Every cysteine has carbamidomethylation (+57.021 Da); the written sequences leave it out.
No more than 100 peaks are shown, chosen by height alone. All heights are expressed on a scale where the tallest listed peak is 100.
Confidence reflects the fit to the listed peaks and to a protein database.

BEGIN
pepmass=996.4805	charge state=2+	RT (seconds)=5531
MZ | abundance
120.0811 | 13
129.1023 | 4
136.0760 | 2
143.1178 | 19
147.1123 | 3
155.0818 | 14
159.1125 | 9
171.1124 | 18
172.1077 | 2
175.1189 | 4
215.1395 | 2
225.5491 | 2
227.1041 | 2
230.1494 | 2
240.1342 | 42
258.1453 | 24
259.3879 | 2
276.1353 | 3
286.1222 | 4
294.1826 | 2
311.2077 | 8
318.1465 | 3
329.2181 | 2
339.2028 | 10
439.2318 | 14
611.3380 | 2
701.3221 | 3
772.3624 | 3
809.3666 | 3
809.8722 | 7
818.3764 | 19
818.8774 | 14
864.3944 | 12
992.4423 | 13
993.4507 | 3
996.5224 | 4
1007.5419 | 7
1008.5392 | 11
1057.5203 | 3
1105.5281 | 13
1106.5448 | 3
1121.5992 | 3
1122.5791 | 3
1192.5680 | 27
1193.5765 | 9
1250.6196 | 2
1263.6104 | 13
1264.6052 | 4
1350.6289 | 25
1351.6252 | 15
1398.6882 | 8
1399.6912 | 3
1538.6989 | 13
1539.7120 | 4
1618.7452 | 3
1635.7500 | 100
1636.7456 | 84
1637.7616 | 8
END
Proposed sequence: GISVPGMSASLQYFDTYR
Certainty: 99%
Could also be: none
Modifications: none
Molecular formula: C89H134N22O28S
Mass error: +0.3 ppm
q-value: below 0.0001
Organism: Solanum lycopersicum
Order not shown by the fragments: G1-I2, G6-M7, F14-D15, T16-Y17
Annotated peaks: imm(F) 120.0811; imm(Y) 136.0760; a2 143.1178; int(PG) 155.0818; b2 171.1124; y1 175.1189; a3 230.1494; b3-H2O 240.1342; b3 258.1453; int(PGM) 286.1222; b4-H2O 339.2028; y3 439.2318; y5 701.3221; y14-H2O^2 809.3666; y14-NH3^2 809.8722; y14^2 818.3764; y14^2 13C 818.8774; y6 864.3944; y7 992.4423; y7 13C 993.4507; y8 1105.5281; y9 1192.5680; y9 13C 1193.5765; y10 1263.6104; y10 13C 1264.6052; y11 1350.6289; y11 13C 1351.6252; y13 1538.6989; y13 13C 1539.7120; y14-NH3 1618.7452; y14 1635.7500; y14 13C 1636.7456; y14 13C2 1637.7616

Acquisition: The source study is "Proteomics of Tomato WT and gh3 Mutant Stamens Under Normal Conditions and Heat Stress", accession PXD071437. The sample was taken from Solanum lycopersicum. Recorded for this sample: strain: Micro-Tom; material: stamens from 10 mm floral buds. Proteins were subjected to digestion with trypsin. The peptides were measured on Q Exactive.